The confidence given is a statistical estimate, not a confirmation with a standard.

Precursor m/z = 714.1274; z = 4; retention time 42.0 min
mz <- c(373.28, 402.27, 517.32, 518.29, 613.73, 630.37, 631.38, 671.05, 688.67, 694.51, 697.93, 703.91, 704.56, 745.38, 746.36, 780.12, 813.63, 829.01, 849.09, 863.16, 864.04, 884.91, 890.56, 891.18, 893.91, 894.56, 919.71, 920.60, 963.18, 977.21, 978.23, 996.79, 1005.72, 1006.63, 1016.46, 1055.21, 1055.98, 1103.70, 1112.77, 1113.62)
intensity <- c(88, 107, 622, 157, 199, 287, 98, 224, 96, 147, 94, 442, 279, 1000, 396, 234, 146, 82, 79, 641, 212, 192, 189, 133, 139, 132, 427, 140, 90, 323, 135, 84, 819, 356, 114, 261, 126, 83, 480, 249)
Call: ALNALNSEVLEDLDKVIDGVDLDNIR
Assignment confidence: good
PTMs: none
Calculated mass: 2852.4767 Da
Matched intensity: 64%
Bond coverage: 10 of 25
Organism: Eubacterium limosum
Annotated peaks:
373.28: y6^2
402.27: y3
517.32: y4
518.29: y4 isotope
630.37: y5
631.38: y5 isotope
745.38: y6
746.36: y6 isotope
813.63: b15^2 or b8
829.01: y22^3
863.16: b16^2
890.56: y24^3
894.56: b9-H2O
919.71: b17^2
977.21: b18^2
1005.72: b19^2
1016.46: y9
1055.21: b20^2
1103.70: b21-H2O^2
1112.77: b21^2

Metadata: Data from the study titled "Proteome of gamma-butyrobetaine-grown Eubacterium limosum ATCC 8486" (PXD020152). Material from Eubacterium limosum was analysed. Conditions of this sample: strain: ATCC 8486; genome: CP019962.1; material: cells; treatment: gamma-butyrobetaine as growth substrate; dose: 50 mM; medium: defined anaerobic low salt medium. Enzyme: trypsin. Data acquired on Orbitrap Fusion. Low-resolution MS/MS; allow 0.5 m/z on fragment masses.